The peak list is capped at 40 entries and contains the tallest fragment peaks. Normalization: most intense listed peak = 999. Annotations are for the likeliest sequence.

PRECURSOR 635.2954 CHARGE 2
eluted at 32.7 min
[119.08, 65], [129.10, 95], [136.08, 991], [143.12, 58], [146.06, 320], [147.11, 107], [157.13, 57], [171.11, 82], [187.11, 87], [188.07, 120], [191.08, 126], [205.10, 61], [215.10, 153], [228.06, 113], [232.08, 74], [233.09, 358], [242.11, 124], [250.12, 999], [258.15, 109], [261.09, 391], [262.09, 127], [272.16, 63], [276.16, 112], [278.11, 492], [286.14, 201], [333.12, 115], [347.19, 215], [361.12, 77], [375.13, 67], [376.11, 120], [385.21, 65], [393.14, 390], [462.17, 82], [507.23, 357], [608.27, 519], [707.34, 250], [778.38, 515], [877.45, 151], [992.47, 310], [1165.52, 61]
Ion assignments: [(129.10, "y1-18"), (136.08, "Y immonium"), (143.12, "int VA-28"), (147.11, "y1"), (171.11, "int VA"), (187.11, "int DV-28"), (215.10, "int DV"), (232.08, "int C[Carbamidomethyl]A"), (250.12, "a2"), (258.15, "y2-18"), (261.09, "b2-17"), (262.09, "int TC[Carbamidomethyl]"), (272.16, "int AVT"), (276.16, "y2"), (278.11, "b2"), (286.14, "int DVA"), (333.12, "int TC[Carbamidomethyl]A"), (347.19, "y3"), (361.12, "int C[Carbamidomethyl]AE"), (375.13, "b3-18"), (376.11, "b3-17"), (385.21, "int DVAV"), (393.14, "b3"), (462.17, "int TC[Carbamidomethyl]AE"), (507.23, "y4"), (608.27, "y5"), (707.34, "y6"), (778.38, "y7"), (877.45, "y8"), (992.47, "y9")]
First choice: NYDVAVTC[Carbamidomethyl]AEK
Match confidence: 99%
Other contenders: none
PTMs: carbamidomethylation on C8; Explained intensity: 84%; Bond coverage: 9 of 10; Order taken from the database: N1-Y2

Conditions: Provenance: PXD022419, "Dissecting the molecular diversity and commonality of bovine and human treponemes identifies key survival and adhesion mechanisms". Sample conditions: material: cell pellet. Protease: trypsin. MS instrument: Q Exactive.